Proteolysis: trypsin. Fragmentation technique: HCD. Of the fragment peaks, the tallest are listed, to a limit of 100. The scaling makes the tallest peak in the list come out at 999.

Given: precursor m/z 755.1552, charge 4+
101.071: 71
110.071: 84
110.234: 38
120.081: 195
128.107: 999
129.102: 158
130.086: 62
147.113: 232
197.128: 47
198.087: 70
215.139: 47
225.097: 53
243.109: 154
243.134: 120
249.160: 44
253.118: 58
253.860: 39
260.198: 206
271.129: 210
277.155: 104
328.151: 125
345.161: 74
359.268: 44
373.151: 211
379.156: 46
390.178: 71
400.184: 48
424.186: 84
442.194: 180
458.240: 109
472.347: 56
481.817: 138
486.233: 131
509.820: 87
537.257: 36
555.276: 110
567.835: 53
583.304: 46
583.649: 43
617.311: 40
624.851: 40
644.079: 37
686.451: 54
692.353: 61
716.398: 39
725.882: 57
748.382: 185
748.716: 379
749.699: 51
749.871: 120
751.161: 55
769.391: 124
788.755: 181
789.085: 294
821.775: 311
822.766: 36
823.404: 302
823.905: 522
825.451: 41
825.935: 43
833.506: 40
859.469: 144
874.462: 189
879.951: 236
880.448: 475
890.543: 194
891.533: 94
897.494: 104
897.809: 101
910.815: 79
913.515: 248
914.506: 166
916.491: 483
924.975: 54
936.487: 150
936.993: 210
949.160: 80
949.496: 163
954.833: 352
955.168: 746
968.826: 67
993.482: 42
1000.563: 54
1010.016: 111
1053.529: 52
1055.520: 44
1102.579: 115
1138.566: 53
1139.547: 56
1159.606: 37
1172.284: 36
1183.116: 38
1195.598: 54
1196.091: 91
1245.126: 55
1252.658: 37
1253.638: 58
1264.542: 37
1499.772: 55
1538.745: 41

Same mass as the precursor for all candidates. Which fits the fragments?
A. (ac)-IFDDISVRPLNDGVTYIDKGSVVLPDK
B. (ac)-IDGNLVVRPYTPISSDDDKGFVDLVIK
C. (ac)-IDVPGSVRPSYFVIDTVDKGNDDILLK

The answer is (ac)-IDGNLVVRPYTPISSDDDKGFVDLVIK, option B. How many b and y ions match? 3 for A, 25 for B and 5 for C.

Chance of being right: 99%
What each peak is: a1 = 128.107 | y26+++ 13C = 955.168 | y25+++ = 916.491 | y26+++ = 954.833 | y22+++ = 821.775 | y21+++ 13C = 789.085 | y1 = 147.113 | b2 = 271.129 | y2 = 260.198 | imm(F) = 120.081 | y8 = 890.543 | y16++ = 874.462 | y21+++ = 788.755 | b4 = 442.194 | y1-H2O = 129.102 | y23+++ = 859.469 | b3 = 328.151 | y14++ = 769.391 | a2 = 243.134 | b5 = 555.276 | y24+++ = 897.494 | y9++ = 509.820 | b4-H2O = 424.186 | y1-NH3 = 130.086 | b11-NH3 = 1253.638 | b2-H2O = 253.118 | y13++ = 725.882 | y4 = 472.347 | y17++ = 924.975 | y6 = 686.451 | internal-DGNL = 400.184 | y16+++ = 583.304 | b19-H2O++ = 1055.520 | y3 = 359.268 | y15++ = 825.935 | y7 = 833.506 | y11++ = 624.851 | b11-H2O = 1252.658